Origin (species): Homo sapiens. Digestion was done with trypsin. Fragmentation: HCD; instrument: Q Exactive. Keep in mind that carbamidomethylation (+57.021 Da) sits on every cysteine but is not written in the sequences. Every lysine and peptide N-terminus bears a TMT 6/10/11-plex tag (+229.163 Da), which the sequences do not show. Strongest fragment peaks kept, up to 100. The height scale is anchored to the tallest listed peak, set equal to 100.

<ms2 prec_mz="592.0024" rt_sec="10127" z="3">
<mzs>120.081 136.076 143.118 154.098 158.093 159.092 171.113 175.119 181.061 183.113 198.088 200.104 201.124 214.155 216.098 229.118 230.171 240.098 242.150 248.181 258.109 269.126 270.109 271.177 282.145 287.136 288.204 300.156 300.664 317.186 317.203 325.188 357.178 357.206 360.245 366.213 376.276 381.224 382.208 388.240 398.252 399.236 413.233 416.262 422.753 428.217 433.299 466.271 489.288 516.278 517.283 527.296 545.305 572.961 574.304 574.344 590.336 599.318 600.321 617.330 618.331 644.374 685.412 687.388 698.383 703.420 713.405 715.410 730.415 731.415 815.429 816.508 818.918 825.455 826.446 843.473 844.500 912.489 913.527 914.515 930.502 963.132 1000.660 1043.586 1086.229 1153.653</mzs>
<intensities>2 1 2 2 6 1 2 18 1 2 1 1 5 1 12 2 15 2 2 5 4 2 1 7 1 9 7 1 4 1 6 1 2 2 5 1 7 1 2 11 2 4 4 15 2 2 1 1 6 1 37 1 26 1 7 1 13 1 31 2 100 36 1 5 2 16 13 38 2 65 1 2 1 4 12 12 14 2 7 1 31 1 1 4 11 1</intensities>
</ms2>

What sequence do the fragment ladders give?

The uncharged mass of the precursor at m/z 592.0024 (3+) is 1772.985 Da.

y series, C-terminal residue first, counted from water plus a proton (19.018):
y1 175.119: +156.101 = R
y2 288.204: +113.085 = L/I
y3 416.262: +128.058 = Q
y4 545.305: +129.043 = E
y5 644.374: +99.069 = V
y6 715.410: +71.036 = A
y7 843.473: +128.063 = Q
y8 930.502: +87.029 = S
y9 1043.586: +113.084 = L/I
From the final y ion to the whole peptide (MH+): 730.41 = an unassigned stretch

b series | from N-terminus | start H+ (1.007):
b1 317.203: +316.196 = S with the terminal +229.16
b2 388.240: +71.037 = A
b3 517.283: +129.043 = E
b4 618.331: +101.048 = T
b5 731.415: +113.084 = L/I
b6 844.500: +113.085 = L/I

Record: peptide SAETLLSQAVEQLR, matched; mass 1772.984 Da, calculated. Telling L from I takes more than these masses.

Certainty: near certain
Interpreted peaks: 618.331 b4, 731.415 b5, 715.410 y6, 517.283 b3, 644.374 y5, 600.321 b4-H2O, 930.502 y8, 545.305 y4, 175.119 y1, 703.420 a5, 230.171 cleaved tag, 416.262 y3, 844.500 b6, 713.405 b5-H2O, 590.336 a4, 216.098 internal SQ, 826.446 y7-NH3, 843.473 y7, 388.240 b2, 287.136 internal SQA, 913.527 b7-H2O, 271.177 y2-NH3, 288.204 y2, 317.203 b1, 489.288 a3, 158.093 y1-NH3, 360.245 a2, 201.124 internal LS, 399.236 y3-NH3, 258.109 internal EQ, 413.233 y7-H2O++, 1043.586 y9, 825.455 y7-H2O, 229.118 internal VE, 240.098 internal EQ-H2O, 242.150 internal QL, 357.178 internal VEQ, 428.217 internal QAVE, 171.113 internal AV, 143.118 internal AV-CO, 398.252 y3-H2O, 269.126 internal SQA-H2O, 912.489 y8-H2O, 183.113 internal LS-H2O, 698.383 y6-NH3, 816.508 a6, 282.145 internal AVE-H2O, 527.296 y4-H2O, 214.155 internal QL-CO, 198.088 internal SQ-H2O, 300.156 internal AVE, 200.104 internal QA